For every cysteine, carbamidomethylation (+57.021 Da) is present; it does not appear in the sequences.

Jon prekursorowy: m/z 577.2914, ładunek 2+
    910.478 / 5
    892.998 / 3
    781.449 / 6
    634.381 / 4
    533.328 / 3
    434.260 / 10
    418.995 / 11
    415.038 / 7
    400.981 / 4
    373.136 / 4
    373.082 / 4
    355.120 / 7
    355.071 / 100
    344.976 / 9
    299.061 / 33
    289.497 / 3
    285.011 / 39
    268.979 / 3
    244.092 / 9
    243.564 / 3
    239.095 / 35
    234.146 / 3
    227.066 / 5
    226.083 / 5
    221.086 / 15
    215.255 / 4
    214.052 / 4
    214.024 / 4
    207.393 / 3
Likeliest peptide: DQEFTVK(lac)SK
Estimated confidence: leaning
Not ruled out: none close
Explained peaks:
b2-H2O 226.083
b2-NH3 227.066
y2 234.146
b2 244.092
b3-H2O 355.120
b3 373.136
y3 434.260
y4 533.328
y5 634.381
y6 781.449
y7 910.478

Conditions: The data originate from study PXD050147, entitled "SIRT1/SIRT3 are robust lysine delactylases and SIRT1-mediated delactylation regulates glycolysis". Organism(s): Homo sapiens. Sample details: strain: HepG2; material: cells; health: hepatoblastoma; genotype: SIRT1 knockout; extract: lysine lactylation peptide enrichment (pan anti-Kla). The protease used was trypsin. Tandem mass spectra were obtained on Q Exactive HF by means of HCD fragmentation.